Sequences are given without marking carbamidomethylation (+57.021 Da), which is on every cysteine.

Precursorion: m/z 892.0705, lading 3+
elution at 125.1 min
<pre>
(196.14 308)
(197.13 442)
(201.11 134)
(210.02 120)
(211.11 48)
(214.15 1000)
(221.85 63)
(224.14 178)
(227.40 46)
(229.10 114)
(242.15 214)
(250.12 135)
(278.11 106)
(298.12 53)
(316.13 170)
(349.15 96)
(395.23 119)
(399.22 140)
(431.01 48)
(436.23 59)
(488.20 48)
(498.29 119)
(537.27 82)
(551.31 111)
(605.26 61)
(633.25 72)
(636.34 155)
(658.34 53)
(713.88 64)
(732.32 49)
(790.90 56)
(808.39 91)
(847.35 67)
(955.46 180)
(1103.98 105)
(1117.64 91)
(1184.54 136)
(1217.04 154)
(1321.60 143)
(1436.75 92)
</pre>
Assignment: QIPMSMWVDHQHNDFGDVTFNR
Estimated confidence: highly likely, 90%
Modifications: none
Calculated monoisotopic mass: 2673.1853 Da
Mass error: +1.6 ppm
Share of listed intensity explained: 54%
Protein match: A-kinase anchor protein 7-like phosphoesterase domain-containing protein (LtaPh_3207000, A0A640KNW8)
Organism: Leishmania tarentolae
Observed mass: 2673.190 Da
Order taken from the database: Q1-I2, P3-Q11, N13-D14, G16-D17, F20-R22
Fragment annotation: 436.23 (y3 +FNR); 537.27 (y4 +T); 636.34 (y5 +V); 808.39 (y7 +GD); 955.46 (y8 +F); 1184.54 (y10 +ND); 1321.60 (y11 +H); 1217.04 (y20^2); 242.15 (b2 +QI); 224.14 (b2-H2O); 214.15 (a2); 201.11 (int(PM-CO)); 229.10 (int(PM)); 298.12 (int(PMS-H2O)); 316.13 (int(PMS)); 633.25 (int(PMSMW)); 732.32 (int(PMSMWV))

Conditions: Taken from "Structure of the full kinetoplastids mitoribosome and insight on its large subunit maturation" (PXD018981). The study covers Leishmania tarentolae and Trypanosoma cruzi cruzi. Digestion: trypsin. Spectra were acquired by HCD fragmentation; the instrument was Q Exactive.